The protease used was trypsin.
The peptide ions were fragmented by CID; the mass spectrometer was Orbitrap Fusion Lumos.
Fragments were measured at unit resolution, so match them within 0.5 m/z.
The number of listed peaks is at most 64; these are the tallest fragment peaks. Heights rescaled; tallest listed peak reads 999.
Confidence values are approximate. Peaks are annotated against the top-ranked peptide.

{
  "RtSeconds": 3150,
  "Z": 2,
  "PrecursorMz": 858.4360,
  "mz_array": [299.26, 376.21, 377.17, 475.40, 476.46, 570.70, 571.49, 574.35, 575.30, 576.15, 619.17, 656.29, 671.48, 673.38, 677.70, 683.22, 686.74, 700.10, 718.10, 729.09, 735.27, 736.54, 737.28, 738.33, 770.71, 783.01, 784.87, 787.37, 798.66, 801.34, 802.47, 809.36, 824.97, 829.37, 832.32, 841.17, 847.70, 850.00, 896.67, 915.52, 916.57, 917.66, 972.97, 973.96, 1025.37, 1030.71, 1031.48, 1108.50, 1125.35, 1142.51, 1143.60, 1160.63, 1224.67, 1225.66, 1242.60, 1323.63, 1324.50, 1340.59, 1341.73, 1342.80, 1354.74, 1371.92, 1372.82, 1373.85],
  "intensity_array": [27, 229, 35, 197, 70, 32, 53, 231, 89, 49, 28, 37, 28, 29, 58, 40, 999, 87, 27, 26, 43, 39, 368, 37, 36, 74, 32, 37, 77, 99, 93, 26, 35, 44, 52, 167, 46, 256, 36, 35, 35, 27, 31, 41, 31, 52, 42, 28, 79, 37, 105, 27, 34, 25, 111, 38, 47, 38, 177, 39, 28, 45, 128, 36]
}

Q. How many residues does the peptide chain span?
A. 13 residues long.

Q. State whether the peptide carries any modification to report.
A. Yes (a TMT 6/10/11-plex tag on K13).

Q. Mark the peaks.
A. 376.21 [y1], 377.17 [y1 isotope], 475.40 [y2], 476.46 [y2 isotope], 574.35 [y3], 575.30 [y3 isotope], 673.38 [y4], 686.74 [y10 2+], 737.28 [y11 2+], 801.34 [y5], 915.52 [b8], 916.57 [y6], 1025.37 [b9-H2O], 1030.71 [y7], 1125.35 [b10-NH3], 1142.51 [b10], 1323.63 [b12-NH3], 1340.59 [b12], 1354.74 [y10-NH3]

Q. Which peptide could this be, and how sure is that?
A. DQTPDENDQVVVK[TMT6plex] [0.99]

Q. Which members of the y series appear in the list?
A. y1, y2, y3, y4, y5, y6, y7, y10 and y11.

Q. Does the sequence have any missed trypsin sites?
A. No missed sites.

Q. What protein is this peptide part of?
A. Insulin-like growth factor 2 mRNA-binding protein 3 (IGF2BP3, O00425), residues 526 to 538.

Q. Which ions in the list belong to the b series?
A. b8, b10 and b12.